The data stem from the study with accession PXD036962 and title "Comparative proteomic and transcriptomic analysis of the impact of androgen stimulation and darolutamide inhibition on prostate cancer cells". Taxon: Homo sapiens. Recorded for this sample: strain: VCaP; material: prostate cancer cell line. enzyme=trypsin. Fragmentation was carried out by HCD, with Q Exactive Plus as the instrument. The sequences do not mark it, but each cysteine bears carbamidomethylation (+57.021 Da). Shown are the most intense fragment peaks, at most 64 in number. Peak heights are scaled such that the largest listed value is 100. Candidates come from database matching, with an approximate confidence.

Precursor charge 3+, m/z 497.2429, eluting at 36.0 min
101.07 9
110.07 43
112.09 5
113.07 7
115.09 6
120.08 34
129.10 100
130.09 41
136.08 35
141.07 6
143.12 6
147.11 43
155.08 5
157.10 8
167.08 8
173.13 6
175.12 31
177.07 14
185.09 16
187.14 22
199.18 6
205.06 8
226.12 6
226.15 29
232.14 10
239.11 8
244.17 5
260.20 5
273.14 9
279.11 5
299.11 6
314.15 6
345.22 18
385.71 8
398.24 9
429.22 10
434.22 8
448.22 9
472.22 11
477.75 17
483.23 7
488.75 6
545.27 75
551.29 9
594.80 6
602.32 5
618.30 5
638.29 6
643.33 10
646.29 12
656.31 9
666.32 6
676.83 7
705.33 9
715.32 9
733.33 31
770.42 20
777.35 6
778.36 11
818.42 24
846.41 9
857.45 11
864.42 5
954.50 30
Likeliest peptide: M(ox)GPSFPSPKPGSER 0.99
Modifications: oxidation on M1; Elemental formula: C64H100N18O21S; Monoisotopic mass: 1488.7031 Da; Mass error: +2.5 ppm; Intensity explained: 34%; Cleavages seen: 9 of 13; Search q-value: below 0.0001; From protein: Nectin-2 (NECTIN2, Q92692); Neutral mass: 1488.707 Da; Residues whose order the peaks leave open: M1-G2, P8-K9, G11-E13
Annotation:
- imm R-NH3, 112.09
- imm F, 120.08
- b2-CH4SO, 141.07
- y1, 175.12
- a2, 177.07
- b2, 205.06
- y5++, 273.14
- y7++, 385.71
- y8++, 429.22
- y4, 448.22
- b5-CH4SO, 472.22
- y9++, 477.75
- y5, 545.27
- y10++, 551.29
- y11++, 594.80
- y12++, 643.33
- b7-CH4SO, 656.31
- y7, 770.42
- y8, 857.45
- y9, 954.50